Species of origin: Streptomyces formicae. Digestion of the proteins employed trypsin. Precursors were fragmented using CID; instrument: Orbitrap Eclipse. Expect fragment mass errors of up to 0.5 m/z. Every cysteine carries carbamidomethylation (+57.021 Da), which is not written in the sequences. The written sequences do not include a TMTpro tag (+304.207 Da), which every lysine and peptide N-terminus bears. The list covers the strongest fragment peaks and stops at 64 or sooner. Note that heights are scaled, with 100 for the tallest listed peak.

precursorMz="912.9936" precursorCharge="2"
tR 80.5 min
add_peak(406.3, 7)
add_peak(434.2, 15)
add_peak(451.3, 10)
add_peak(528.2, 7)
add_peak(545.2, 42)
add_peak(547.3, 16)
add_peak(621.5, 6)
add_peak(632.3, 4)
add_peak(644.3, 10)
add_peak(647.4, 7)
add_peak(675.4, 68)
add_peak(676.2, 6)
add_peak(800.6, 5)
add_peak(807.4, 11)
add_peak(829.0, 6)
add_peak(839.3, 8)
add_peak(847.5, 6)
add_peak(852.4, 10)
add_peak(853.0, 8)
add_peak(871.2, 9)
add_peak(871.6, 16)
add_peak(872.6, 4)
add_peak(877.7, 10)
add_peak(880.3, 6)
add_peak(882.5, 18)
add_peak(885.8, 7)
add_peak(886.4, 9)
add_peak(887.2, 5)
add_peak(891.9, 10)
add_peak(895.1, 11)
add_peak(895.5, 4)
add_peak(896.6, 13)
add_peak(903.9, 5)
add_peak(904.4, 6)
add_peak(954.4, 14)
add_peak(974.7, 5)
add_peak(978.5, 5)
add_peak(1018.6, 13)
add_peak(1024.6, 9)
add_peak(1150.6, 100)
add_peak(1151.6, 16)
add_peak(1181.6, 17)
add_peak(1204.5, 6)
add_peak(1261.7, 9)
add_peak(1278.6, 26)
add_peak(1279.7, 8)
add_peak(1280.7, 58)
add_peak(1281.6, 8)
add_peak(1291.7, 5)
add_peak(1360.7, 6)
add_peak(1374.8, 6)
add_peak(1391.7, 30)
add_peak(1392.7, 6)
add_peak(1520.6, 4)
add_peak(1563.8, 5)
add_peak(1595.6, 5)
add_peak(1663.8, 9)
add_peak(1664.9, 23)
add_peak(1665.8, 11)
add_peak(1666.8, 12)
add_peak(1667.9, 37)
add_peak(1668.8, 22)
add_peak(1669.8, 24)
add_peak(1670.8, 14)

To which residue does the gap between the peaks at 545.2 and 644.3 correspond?
The residue matching the gap of 99.1 is valine (V), residue mass 99.1.

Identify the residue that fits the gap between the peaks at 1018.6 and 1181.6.
A residue mass of 163.1, that of tyrosine (Y), matches the observed gap of 163.0.

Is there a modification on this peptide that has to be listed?
No reportable modification.

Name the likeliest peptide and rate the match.
ELQPVFYVPGESR
Conf.: secure
Close rivals: -

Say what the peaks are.
1150.6 -> y10, 675.4 -> b3, 1280.7 -> b8, 545.2 -> y5, 1391.7 -> y12, 1278.6 -> y11, 1181.6 -> b7, 547.3 -> b2, 871.6 -> b5, 1151.6 -> y10 isotope, 434.2 -> b1, 954.4 -> y8, 1018.6 -> b6, 807.4 -> y7, 644.3 -> y6, 1261.7 -> y11-NH3, 1281.6 -> b8 isotope, 1279.7 -> y11 isotope, 647.4 -> a3, 406.3 -> a1, 528.2 -> y5-NH3, 1392.7 -> y12 isotope, 1374.8 -> y12-NH3, 1360.7 -> b9-NH3, 903.9 -> prec-H2O 2+, 1563.8 -> b11, 872.6 -> b5 isotope

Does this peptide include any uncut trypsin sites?
Missed sites: 0.

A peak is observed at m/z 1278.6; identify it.
m/z 1278.6: y11, the last 11 residues (QPVFYVPGESR), charge 1+.

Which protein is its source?
Flavin-dependent thymidylate synthase (thyX, A0A291QGQ0), residues 108 to 120.